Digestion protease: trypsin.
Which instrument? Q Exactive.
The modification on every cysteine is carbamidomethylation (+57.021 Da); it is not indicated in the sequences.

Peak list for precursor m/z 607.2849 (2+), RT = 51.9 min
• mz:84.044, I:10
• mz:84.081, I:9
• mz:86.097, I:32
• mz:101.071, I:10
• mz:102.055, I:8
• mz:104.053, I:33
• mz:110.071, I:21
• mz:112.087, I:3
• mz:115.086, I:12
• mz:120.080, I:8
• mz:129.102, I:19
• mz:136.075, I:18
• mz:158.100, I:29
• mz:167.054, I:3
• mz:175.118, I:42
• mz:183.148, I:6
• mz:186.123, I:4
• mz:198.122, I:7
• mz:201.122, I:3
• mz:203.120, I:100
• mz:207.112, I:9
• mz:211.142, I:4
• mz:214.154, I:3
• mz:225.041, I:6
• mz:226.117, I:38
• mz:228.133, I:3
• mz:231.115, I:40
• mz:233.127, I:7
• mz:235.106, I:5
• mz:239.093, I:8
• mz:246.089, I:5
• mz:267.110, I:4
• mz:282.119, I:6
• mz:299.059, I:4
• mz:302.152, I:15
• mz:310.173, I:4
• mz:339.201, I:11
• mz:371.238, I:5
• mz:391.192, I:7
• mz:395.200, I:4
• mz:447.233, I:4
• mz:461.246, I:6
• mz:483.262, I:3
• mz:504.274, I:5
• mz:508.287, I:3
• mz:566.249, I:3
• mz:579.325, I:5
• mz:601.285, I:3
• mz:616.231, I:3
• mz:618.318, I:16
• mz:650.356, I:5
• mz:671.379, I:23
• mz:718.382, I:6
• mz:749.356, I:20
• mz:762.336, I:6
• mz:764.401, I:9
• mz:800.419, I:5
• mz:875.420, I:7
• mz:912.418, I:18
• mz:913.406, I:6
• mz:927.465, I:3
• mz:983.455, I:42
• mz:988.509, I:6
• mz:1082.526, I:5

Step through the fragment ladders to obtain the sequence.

Precursor: m/z 607.2849; charge: 2+; neutral mass: 1212.555 Da.

For the y series, read from the C-terminus and start from water plus a proton (19.018):
y1 175.118: +156.100 = R
y3 391.192: +216.074 = a gap that fits D + T, or E + S (order open)
y4 504.274: +113.082 = L/I
y5 618.318: +114.044 = N
y6 749.356: +131.038 = M
y7 912.418: +163.062 = Y
y8 983.455: +71.037 = A
y9 1082.526: +99.071 = V
What remains between the final y ion and the whole peptide (MH+)? 131.04 = M

Stepping through the b ions from the N-terminus, beginning from a proton (1.007):
b2 231.115: +230.108 = a gap that fits E + T, or M + V (order open)
b3 302.152: +71.037 = A

Putting the steps together: MVAYMNL[216.074]R. This is not a full sequence. Any L could be I.

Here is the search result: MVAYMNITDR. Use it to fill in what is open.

216.074 Da is TD, whose residues add up to 216.075.
The whole peptide comes to 1212.563 Da, against 1212.555 measured.

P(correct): 0.99
What each peak is: imm L/I = 86.10, imm M = 104.05, imm R-NH3 = 112.09, imm Y = 136.08, y1+ = 175.12, a2+ = 203.12, internal AY-CO = 207.11, internal NI = 228.13, b2+ = 231.12, internal AY = 235.11, internal MN = 246.09, b3+ = 302.15, y3+ = 391.19, y4+ = 504.27, y5-NH3+ = 601.29, y5+ = 618.32, y6+ = 749.36, y7+ = 912.42, y8+ = 983.46, y9+ = 1082.53
Probably co-isolated: SGHLLAAEQLEPIQSAR, charge 3, m/z 607.32; its peaks: b3+ = 282.12, b4+ = 395.20, y4+ = 461.25, b5+ = 508.29, b6+ = 579.33, b7+ = 650.36, y6+ = 671.38, y7+ = 800.42